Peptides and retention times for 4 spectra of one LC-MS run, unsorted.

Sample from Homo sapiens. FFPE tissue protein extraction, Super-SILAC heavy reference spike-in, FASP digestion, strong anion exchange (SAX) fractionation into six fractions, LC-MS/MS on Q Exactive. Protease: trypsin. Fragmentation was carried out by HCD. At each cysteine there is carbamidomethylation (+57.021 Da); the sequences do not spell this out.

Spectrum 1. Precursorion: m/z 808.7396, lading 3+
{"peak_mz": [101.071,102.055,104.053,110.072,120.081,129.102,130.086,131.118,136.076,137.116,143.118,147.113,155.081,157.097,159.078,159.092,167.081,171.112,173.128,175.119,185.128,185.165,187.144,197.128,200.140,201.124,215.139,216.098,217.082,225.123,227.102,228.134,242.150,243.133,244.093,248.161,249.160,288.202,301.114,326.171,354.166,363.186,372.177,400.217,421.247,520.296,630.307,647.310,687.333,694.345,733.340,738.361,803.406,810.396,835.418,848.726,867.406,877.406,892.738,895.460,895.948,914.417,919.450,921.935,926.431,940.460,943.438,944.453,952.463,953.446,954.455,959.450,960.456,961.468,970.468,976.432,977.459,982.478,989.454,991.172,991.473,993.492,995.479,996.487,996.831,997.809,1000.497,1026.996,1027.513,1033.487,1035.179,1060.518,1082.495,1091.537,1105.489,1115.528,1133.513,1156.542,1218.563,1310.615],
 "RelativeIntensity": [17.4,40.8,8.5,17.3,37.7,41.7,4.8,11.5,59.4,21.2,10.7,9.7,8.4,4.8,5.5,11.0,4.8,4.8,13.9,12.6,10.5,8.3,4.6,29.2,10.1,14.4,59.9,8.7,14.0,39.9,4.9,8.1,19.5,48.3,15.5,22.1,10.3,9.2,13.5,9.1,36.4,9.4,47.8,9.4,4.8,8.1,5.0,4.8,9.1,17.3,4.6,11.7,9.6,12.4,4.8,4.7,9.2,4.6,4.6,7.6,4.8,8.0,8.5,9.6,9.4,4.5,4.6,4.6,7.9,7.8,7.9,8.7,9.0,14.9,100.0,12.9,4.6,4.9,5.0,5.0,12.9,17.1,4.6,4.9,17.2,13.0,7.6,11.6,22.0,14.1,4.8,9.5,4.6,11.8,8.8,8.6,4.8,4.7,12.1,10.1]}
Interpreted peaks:
m/z 147.113: y1
m/z 248.161: y2
m/z 363.186: y3
m/z 694.345: y6
m/z 993.492: y9
m/z 1156.542: y10
m/z 1310.615: y12
m/z 921.935: y17++
m/z 970.468: y18++
m/z 1026.996: y19++
m/z 1091.537: y20++
m/z 243.133: b2
m/z 372.177: b3
m/z 129.102: y1-H2O
m/z 130.086: y1-NH3
m/z 919.450: y8-NH3
m/z 647.310: y12-NH3++
m/z 961.468: y18-H2O++
m/z 225.123: b2-H2O
m/z 354.166: b3-H2O
m/z 738.361: b7-H2O
m/z 102.055: a1
m/z 215.139: a2
m/z 155.081: int GP
m/z 173.128: int IS-CO
m/z 201.124: int IS
m/z 217.082: int DT
m/z 400.217: int PSSK
m/z 630.307: int PSSKTE
m/z 104.053: M immonium
m/z 136.076: Y immonium
What it could be:
1) ELELPSSKTEGPYGEISMLDTK (99%)
RT: 158.0 min

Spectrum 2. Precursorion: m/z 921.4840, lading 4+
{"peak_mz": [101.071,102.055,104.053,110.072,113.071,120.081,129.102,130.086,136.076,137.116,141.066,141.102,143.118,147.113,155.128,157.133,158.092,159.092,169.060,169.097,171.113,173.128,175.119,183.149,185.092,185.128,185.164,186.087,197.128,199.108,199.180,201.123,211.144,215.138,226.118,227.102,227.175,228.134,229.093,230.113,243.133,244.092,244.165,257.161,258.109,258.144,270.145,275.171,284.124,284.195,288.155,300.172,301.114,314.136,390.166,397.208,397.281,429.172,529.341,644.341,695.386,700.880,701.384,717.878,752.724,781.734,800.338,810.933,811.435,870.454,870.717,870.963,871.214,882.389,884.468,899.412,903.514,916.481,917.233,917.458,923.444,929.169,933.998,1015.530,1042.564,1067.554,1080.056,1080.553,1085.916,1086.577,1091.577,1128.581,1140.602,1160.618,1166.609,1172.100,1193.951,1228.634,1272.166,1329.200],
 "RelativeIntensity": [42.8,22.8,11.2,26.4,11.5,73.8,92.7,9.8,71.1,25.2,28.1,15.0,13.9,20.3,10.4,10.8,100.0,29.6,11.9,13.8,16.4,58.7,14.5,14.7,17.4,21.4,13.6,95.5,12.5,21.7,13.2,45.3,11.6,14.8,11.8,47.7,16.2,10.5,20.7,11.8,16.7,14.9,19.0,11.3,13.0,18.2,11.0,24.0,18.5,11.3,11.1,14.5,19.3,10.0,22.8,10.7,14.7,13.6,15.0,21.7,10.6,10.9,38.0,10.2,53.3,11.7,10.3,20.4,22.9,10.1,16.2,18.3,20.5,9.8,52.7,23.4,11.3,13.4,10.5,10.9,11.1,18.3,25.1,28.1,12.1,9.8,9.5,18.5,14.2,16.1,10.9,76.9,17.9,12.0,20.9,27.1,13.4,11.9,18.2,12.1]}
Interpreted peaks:
m/z 147.113: y1
m/z 275.171: y2
m/z 701.384: y6
m/z 717.878: y12++
m/z 810.933: y14++
m/z 884.468: y15++
m/z 933.998: y16++
m/z 1015.530: y17++
m/z 1080.056: y18++
m/z 1128.581: y19++
m/z 752.724: y19+++
m/z 1172.100: y20++
m/z 781.734: y20+++
m/z 1228.634: y21++
m/z 1272.166: y22++
m/z 1042.564: y27+++
m/z 1166.609: y30+++
m/z 186.087: b2
m/z 301.114: b3
m/z 429.172: b4
m/z 800.338: b7
m/z 899.412: b8
m/z 1140.602: b10
m/z 129.102: y1-H2O
m/z 130.086: y1-NH3
m/z 257.161: y2-H2O
m/z 258.144: y2-NH3
m/z 169.060: b2-NH3
m/z 882.389: b8-NH3
m/z 158.092: a2
m/z 173.128: int IS-CO
m/z 183.149: int LP-CO
m/z 185.092: int SP
m/z 199.108: int PE-CO
m/z 201.123: int IS
m/z 211.144: int LP
m/z 215.138: int EL-CO
m/z 227.102: int PE
m/z 230.113: int QE-CO
m/z 243.133: int EL
m/z 244.092: int DQ
m/z 258.109: int QE
m/z 270.145: int SLS-H2O
m/z 288.155: int SLS
m/z 314.136: int SPE
m/z 390.166: int PEY
m/z 101.071: Q immonium
m/z 102.055: E immonium
m/z 120.081: F immonium
m/z 136.076: Y immonium
m/z 811.435: y14++ 13C
m/z 1080.553: y18++ 13C
What it could be:
1) NADQEELVKISLSPEYVFSVSTFRELPSLEQK (99%)
RT: 208.6 min

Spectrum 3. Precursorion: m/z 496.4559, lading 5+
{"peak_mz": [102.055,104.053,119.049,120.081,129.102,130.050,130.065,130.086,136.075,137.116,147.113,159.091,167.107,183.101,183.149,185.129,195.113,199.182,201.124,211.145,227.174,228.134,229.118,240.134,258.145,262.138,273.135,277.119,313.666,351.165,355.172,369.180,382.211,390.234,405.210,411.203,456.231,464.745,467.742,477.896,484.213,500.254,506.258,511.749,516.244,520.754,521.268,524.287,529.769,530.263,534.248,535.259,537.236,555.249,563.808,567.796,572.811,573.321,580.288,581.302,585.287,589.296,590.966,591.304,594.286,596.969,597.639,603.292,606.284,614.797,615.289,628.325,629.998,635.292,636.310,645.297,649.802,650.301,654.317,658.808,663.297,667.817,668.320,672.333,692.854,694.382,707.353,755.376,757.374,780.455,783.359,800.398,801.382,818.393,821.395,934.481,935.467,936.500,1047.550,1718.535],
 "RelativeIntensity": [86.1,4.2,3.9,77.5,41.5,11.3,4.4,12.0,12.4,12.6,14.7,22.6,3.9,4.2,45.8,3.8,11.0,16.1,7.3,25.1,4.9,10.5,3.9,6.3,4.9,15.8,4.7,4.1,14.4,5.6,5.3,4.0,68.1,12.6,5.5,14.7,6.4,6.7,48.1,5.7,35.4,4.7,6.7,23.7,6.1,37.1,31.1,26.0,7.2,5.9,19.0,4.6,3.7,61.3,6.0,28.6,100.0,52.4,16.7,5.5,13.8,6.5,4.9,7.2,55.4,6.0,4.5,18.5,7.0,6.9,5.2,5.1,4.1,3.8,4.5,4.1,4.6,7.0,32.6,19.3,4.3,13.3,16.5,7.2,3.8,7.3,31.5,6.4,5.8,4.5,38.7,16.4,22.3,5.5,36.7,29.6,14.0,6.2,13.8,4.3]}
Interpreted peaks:
m/z 147.113: y1
m/z 262.138: y2
m/z 390.234: y3
m/z 521.268: y4
m/z 707.353: y5
m/z 821.395: y6
m/z 411.203: y6++
m/z 934.481: y7
m/z 467.742: y7++
m/z 1047.550: y8
m/z 524.287: y8++
m/z 572.811: y9++
m/z 382.211: y9+++
m/z 672.333: b6
m/z 801.382: b7
m/z 603.292: b10++
m/z 667.817: b11++
m/z 477.896: b12+++
m/z 591.304: b15+++
m/z 129.102: y1-H2O
m/z 130.086: y1-NH3
m/z 563.808: y9-H2O++
m/z 628.325: y10-H2O++
m/z 355.172: b3-H2O
m/z 484.213: b4-H2O
m/z 555.249: b5-H2O
m/z 654.317: b6-H2O
m/z 783.359: b7-H2O
m/z 456.231: b8-H2O++
m/z 520.754: b9-H2O++
m/z 594.286: b10-H2O++
m/z 658.808: b11-H2O++
m/z 102.055: a1
m/z 183.149: int PL-CO
m/z 199.182: int LL-CO
m/z 201.124: int VE-CO
m/z 211.145: int PL
m/z 227.174: int LL
m/z 228.134: int LN
m/z 229.118: int VE
m/z 240.134: int EK-H2O
m/z 258.145: int EK
m/z 277.119: int EF
m/z 405.210: int KEF
m/z 104.053: M immonium
m/z 120.081: F immonium
m/z 159.091: W immonium
m/z 668.320: b11++ 13C
What it could be:
1) ESREAVEKEFEPLLNWMKDK (99%)
RT: 175.6 min

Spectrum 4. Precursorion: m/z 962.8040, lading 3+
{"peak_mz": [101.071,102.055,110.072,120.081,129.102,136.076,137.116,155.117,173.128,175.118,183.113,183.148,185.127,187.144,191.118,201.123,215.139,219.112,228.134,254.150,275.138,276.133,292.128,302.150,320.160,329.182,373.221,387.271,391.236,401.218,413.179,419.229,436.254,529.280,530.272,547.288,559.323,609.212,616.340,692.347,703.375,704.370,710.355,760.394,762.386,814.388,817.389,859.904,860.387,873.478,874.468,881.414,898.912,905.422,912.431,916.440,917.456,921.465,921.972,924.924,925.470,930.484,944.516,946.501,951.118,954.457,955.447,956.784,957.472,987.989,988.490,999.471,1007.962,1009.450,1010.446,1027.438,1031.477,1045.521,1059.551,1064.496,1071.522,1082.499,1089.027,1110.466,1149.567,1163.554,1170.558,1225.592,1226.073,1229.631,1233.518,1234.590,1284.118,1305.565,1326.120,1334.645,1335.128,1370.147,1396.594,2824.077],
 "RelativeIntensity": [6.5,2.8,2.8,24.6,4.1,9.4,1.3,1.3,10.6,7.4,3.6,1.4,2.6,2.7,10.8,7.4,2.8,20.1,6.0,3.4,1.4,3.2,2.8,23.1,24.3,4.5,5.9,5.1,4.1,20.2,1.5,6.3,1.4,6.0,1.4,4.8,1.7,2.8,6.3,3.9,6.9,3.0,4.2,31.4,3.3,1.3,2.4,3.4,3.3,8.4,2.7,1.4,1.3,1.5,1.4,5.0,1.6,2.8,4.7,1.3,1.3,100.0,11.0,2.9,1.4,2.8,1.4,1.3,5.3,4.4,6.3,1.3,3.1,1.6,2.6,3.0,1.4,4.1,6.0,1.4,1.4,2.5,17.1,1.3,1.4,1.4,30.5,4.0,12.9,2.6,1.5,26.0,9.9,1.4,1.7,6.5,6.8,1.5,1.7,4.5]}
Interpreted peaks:
m/z 175.118: y1
m/z 387.271: y3
m/z 559.323: y5
m/z 616.340: y6
m/z 703.375: y7
m/z 760.394: y8
m/z 873.478: y9
m/z 944.516: y10
m/z 1059.551: y11
m/z 530.272: y11++
m/z 930.484: y18++
m/z 987.989: y19++
m/z 1045.521: y20++
m/z 1089.027: y21++
m/z 1170.558: y22++
m/z 1234.590: y23++
m/z 1284.118: y24++
m/z 1334.645: y25++
m/z 219.112: b2
m/z 320.160: b3
m/z 419.229: b4
m/z 547.288: b5
m/z 710.355: b6
m/z 1027.438: b9
m/z 921.972: y18-NH3++
m/z 1225.592: y23-H2O++
m/z 1226.073: y23-NH3++
m/z 1326.120: y25-NH3++
m/z 302.150: b3-H2O
m/z 401.218: b4-H2O
m/z 529.280: b5-H2O
m/z 692.347: b6-H2O
m/z 905.422: b16-H2O++
m/z 191.118: a2
m/z 391.236: a4
m/z 173.128: int TV-CO
m/z 183.113: int TV-H2O
m/z 185.127: int AL
m/z 201.123: int TV
m/z 228.134: int VQ
m/z 292.128: int QY
m/z 329.182: int TVQ
m/z 101.071: Q immonium
m/z 102.055: E immonium
m/z 120.081: F immonium
m/z 136.076: Y immonium
m/z 988.490: y19++ 13C
What it could be:
1) FATVQYSDDPRTEFGLDALGSGGDVIR (99%)
RT: 180.8 min